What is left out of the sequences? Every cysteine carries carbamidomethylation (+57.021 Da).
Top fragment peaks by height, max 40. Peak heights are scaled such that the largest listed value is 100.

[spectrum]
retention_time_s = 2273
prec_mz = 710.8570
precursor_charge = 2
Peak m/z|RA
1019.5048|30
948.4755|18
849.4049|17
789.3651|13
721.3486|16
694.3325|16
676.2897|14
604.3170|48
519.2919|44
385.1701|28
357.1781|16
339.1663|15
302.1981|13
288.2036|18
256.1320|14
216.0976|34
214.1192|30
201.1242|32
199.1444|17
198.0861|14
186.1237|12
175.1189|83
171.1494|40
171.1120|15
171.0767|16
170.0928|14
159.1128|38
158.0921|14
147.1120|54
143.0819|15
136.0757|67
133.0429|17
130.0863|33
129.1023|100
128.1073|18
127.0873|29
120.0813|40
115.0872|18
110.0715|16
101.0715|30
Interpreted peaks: 147.1120 [y1 +K]; 519.2919 [y4 +WSV]; 721.3486 [y6 +SD]; 849.4049 [y7 +Q]; 948.4755 [y8 +V]; 1019.5048 [y9 +A]; 216.0976 [b2 +QS]; 129.1023 [y1-H2O]; 130.0863 [y1-NH3]; 198.0861 [b2-H2O]; 385.1701 [b4-NH3]; 101.0715 [a1]
Shortlist:
1) QSSVAVQSDWSVK: 99%
Modifications: none | Theoretical neutral mass: 1419.6994 Da | Precursor error: +0.0 ppm | Share of listed intensity explained: 37% | Bonds covered: 7 of 12 | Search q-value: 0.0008 | Observed mass: 1419.699 Da | Order not fixed by the main ion series: Q1-S2, S3-V4, S8-D9, W10-V12

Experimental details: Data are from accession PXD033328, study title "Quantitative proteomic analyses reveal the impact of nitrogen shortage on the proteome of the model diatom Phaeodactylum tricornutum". Species: Phaeodactylum tricornutum. Conditions of this sample: strain: Pt1 CCMP2561; material: cells; time: 7 days. Protease for the digest: trypsin. Tandem mass spectra were obtained on Q Exactive HF by means of HCD fragmentation.